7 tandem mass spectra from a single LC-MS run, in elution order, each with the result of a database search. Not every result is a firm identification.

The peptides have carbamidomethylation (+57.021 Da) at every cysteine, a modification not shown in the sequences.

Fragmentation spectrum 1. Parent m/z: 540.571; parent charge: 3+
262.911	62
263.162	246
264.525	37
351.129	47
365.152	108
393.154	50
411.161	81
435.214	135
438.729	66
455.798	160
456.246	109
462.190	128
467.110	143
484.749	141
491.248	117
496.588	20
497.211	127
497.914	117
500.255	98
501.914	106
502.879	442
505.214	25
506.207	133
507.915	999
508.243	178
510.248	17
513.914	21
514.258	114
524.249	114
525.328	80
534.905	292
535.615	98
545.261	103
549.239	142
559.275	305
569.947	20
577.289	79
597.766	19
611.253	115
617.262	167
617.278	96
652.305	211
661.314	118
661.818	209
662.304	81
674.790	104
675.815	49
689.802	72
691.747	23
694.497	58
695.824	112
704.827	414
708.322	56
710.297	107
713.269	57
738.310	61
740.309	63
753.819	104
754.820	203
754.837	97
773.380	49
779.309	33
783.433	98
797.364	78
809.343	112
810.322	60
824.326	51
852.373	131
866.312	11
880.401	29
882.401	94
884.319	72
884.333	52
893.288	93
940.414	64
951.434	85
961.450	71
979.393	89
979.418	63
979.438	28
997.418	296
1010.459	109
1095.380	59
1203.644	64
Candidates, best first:
#1 LSGEHSESST(ph)PRPR - 65%
#2 LSGEHSESS(ph)TPRPR - 25%
#3 LSGEHSES(ph)STPRPR - 10%
Ions assigned for the leading candidate:
m/z 263.162: y4^2+
m/z 411.161: internal-SGEH
m/z 456.246: y8-H3PO4^2+
m/z 502.879: y13^3+
m/z 507.915: precursor-H3PO4^3+
m/z 524.249: b5
m/z 525.328: y4
m/z 534.905: precursor-NH3^3+
m/z 617.278: y10^2+
m/z 661.314: y12-H3PO4^2+
m/z 674.790: b12^2+
m/z 704.827: y13-H3PO4^2+
m/z 710.297: y12^2+
m/z 740.309: b7
m/z 753.819: y13^2+
m/z 809.343: b8-H2O
m/z 880.401: y7
m/z 997.418: b10-H3PO4
m/z 1095.380: b10

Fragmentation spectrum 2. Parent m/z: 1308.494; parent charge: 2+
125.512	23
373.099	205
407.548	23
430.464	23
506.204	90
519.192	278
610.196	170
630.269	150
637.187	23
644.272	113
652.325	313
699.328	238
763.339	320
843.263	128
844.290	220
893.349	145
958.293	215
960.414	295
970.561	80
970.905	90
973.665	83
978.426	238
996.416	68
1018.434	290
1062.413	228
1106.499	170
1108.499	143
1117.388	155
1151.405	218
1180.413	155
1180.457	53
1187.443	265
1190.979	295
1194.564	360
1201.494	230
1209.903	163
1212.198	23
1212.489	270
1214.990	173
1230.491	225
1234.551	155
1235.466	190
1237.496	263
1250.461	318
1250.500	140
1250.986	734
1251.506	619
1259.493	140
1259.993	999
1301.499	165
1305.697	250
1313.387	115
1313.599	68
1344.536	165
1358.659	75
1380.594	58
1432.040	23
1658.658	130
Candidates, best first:
#1 DTTS(ph)DKDDSLGS(ph)QQTNEQCAQK - 20%
#2 DTTS(ph)DKDDS(ph)LGSQQTNEQCAQK - 20%
#3 DT(ph)TSDKDDSLGS(ph)QQTNEQCAQK - 15%
#4 DT(ph)TSDKDDS(ph)LGSQQTNEQCAQK - 10%
Ions assigned for the leading candidate:
m/z 630.269: b6-H3PO4
m/z 763.339: y6
m/z 843.263: b7
m/z 958.293: b8
m/z 960.414: y8-H2O
m/z 978.426: y8
m/z 1106.499: y9
m/z 1234.551: y10
m/z 1250.986: y21^2+
m/z 1259.493: precursor-H3PO4^2+
m/z 1658.658: y14

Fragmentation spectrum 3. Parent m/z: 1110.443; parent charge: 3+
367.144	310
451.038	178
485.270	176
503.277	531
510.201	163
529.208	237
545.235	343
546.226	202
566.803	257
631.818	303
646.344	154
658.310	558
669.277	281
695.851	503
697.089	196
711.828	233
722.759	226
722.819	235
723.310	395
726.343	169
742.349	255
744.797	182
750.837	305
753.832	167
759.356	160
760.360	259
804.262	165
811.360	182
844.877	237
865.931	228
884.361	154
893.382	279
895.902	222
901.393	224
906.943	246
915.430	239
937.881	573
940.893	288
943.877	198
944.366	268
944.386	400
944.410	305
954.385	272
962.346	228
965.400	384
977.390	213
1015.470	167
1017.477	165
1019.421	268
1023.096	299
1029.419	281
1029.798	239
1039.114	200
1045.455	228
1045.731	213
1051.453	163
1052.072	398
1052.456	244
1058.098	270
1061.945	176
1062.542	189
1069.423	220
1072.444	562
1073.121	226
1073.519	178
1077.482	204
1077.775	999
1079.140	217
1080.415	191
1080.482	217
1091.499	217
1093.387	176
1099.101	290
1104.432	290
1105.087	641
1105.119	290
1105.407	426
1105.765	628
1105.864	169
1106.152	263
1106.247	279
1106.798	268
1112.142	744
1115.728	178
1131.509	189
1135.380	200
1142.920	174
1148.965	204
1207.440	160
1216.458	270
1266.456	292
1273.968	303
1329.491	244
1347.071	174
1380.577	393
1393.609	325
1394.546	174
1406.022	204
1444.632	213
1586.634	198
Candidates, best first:
#1 GTGSGGQLQDLDCSSSDDEGAAQNS(ph)T(ph)KPSATK - 15%
#2 GTGSGGQLQDLDCSS(ph)SDDEGAAQNS(ph)TKPSATK - 5%
#3 GTGSGGQLQDLDCS(ph)SSDDEGAAQNS(ph)TKPSATK - 5%
#4 GTGSGGQLQDLDCSSSDDEGAAQNS(ph)TKPS(ph)ATK - 5%
Ions assigned for the leading candidate:
m/z 485.270: y5-H2O
m/z 503.277: y5
m/z 658.310: b8
m/z 884.361: b10-NH3
m/z 901.393: b10
m/z 962.346: y8-NH3
m/z 1077.775: precursor-H3PO4^3+
m/z 1104.432: precursor-H2O^3+

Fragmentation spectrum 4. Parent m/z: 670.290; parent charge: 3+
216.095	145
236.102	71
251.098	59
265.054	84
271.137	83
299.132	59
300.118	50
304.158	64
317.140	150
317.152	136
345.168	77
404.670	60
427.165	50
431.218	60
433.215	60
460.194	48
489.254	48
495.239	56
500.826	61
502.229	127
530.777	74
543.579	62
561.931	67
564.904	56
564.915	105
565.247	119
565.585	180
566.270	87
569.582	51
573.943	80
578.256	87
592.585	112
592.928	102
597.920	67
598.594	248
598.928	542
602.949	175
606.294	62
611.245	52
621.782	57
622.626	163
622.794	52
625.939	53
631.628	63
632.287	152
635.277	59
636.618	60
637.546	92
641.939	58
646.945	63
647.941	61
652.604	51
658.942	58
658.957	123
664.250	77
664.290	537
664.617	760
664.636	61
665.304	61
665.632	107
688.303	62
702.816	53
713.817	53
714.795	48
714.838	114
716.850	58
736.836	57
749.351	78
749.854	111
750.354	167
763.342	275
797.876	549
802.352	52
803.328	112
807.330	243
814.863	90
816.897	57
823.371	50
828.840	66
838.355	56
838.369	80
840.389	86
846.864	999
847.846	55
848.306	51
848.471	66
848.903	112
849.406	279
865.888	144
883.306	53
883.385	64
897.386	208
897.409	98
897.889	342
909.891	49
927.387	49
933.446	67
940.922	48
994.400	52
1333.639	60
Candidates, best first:
#1 SQTPS(ph)PSTLNIDHM(ox)EQK - 80%
#2 SQTPSPS(ph)TLNIDHM(ox)EQK - 5%
Ions assigned for the leading candidate:
m/z 216.095: b2
m/z 299.132: b3-H2O
m/z 300.118: b3-NH3
m/z 317.140: b3
m/z 598.594: y15^3+
m/z 622.794: y10^2+
m/z 664.290: precursor-H2O^3+
m/z 664.617: precursor-NH3^3+
m/z 688.303: y5
m/z 714.838: y12^2+
m/z 749.351: y13-H3PO4^2+
m/z 749.854: y13-H3PO4^2+ M+1
m/z 750.354: y13-H3PO4^2+ M+2
m/z 797.876: y14-H3PO4^2+
m/z 803.328: y6
m/z 814.863: y14-CH4SO^2+
m/z 838.355: y14-NH3^2+
m/z 846.864: y14^2+
m/z 848.306: b8-H2O
m/z 897.386: y15^2+
m/z 897.889: y15^2+ M+1

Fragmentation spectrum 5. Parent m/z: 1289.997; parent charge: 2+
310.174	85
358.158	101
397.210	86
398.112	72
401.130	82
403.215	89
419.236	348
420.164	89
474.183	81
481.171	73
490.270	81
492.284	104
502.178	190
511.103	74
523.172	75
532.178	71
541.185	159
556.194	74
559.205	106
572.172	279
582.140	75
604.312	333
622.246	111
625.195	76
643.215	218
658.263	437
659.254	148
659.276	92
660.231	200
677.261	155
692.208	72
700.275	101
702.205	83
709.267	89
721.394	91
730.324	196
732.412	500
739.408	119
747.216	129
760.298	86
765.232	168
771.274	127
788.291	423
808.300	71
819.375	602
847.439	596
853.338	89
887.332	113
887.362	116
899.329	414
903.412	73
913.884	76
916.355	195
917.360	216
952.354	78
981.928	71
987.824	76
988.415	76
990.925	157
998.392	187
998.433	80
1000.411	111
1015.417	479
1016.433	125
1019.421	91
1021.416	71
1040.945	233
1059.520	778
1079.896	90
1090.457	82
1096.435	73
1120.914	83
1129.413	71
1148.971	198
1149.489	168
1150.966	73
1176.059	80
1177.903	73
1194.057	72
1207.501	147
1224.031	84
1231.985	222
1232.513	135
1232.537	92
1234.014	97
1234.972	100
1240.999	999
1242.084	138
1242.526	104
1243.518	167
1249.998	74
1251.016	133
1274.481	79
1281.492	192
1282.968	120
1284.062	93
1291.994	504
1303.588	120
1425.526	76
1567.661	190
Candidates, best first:
#1 S(ph)DTDTGVCSGTDEDPDDKNAPFR - 95%
Ions assigned:
m/z 401.130: b4-H3PO4
m/z 419.236: y3
m/z 490.270: y4
m/z 502.178: b5-H3PO4
m/z 559.205: b6-H3PO4
m/z 582.140: b5-H2O
m/z 604.312: y5
m/z 658.263: b7-H3PO4
m/z 732.412: y6
m/z 847.439: y7
m/z 981.928: y18-NH3^2+
m/z 1040.945: y19^2+
m/z 1059.520: y9
m/z 1120.914: b21-NH3^2+
m/z 1129.413: b21^2+
m/z 1148.971: y21^2+
m/z 1240.999: precursor-H3PO4^2+
m/z 1281.492: precursor-NH3^2+
m/z 1303.588: y11

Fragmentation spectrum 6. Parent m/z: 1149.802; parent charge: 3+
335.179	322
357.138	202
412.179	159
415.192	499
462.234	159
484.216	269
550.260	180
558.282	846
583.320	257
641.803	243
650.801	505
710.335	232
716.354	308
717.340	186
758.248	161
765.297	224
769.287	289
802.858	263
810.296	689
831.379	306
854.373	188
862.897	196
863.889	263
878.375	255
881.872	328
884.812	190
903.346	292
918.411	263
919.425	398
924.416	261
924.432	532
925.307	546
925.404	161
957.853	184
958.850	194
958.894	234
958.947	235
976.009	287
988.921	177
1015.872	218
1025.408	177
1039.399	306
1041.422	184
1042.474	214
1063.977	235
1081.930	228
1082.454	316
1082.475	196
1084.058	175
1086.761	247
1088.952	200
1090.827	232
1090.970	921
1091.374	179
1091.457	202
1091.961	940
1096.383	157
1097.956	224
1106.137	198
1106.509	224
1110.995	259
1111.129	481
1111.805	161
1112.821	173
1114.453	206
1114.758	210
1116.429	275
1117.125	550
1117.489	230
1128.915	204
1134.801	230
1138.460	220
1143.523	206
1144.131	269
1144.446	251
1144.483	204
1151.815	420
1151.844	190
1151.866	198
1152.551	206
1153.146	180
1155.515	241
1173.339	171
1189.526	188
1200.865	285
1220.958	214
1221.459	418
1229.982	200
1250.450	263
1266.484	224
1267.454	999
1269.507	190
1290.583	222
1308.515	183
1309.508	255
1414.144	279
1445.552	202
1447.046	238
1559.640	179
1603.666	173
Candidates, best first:
#1 REES(ph)PMDVDQPS(ph)PSAQDTQSIASDGTPQGEK - 60%
#2 REES(ph)PMDVDQPSPSAQDTQS(ph)IASDGTPQGEK - 10%
#3 REES(ph)PMDVDQPSPS(ph)AQDTQSIASDGTPQGEK - 10%
#4 REES(ph)PMDVDQPSPSAQDT(ph)QSIASDGTPQGEK - 5%
Ions assigned for the leading candidate:
m/z 412.179: internal-PQGE
m/z 415.192: b3
m/z 484.216: b4-H3PO4
m/z 558.282: y5
m/z 650.801: y13-NH3^2+
m/z 716.354: y7
m/z 810.296: b6
m/z 831.379: y8
m/z 884.812: b15-H2O^2+
m/z 918.411: y9
m/z 925.307: b7
m/z 957.853: b16^2+
m/z 958.947: y19^2+
m/z 1041.422: b9-H3PO4
m/z 1082.454: y21-NH3^2+
m/z 1090.970: y21^2+
m/z 1117.125: precursor-H3PO4^3+
m/z 1144.131: precursor-NH3^3+
m/z 1220.958: b21-H2O^2+
m/z 1221.459: b21-NH3^2+
m/z 1229.982: b21^2+
m/z 1250.450: b10-NH3
m/z 1267.454: b10
m/z 1445.552: b26^2+

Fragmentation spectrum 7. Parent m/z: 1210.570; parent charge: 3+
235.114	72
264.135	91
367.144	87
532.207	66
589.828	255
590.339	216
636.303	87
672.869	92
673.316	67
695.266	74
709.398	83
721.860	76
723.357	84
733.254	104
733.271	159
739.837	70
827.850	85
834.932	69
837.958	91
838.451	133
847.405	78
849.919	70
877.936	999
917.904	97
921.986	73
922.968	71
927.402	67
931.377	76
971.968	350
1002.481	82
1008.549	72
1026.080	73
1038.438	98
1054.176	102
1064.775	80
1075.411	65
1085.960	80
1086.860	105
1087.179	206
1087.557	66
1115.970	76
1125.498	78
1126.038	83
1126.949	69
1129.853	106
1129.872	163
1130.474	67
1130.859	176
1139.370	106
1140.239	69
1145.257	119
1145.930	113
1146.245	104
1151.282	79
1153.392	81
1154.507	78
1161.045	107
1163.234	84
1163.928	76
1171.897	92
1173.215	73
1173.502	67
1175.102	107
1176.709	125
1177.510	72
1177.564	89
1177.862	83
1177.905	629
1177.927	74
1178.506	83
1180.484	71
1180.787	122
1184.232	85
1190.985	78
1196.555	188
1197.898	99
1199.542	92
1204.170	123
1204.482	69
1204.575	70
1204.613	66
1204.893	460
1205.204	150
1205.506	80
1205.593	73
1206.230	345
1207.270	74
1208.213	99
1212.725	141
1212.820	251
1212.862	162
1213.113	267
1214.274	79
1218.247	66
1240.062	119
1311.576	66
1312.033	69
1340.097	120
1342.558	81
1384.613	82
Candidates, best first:
#1 WGQPPS(ph)PTPVPRPPDADPNTPS(ph)PKPLEGRPER - 55%
#2 WGQPPSPT(ph)PVPRPPDADPNTPS(ph)PKPLEGRPER - 5%
Ions assigned for the leading candidate:
m/z 589.828: y10^2+
m/z 672.869: y12-H3PO4^2+
m/z 721.860: y12^2+
m/z 733.271: b6
m/z 838.451: y7-H2O
m/z 877.936: y15^2+
m/z 921.986: y17-H3PO4^2+
m/z 931.377: b8
m/z 1177.905: precursor-H3PO4^3+
m/z 1204.575: precursor-H2O^3+
m/z 1204.893: precursor-NH3^3+

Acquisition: Biological source: Homo sapiens. The digest was prepared with trypsin. Acquisition instrument: autoflex.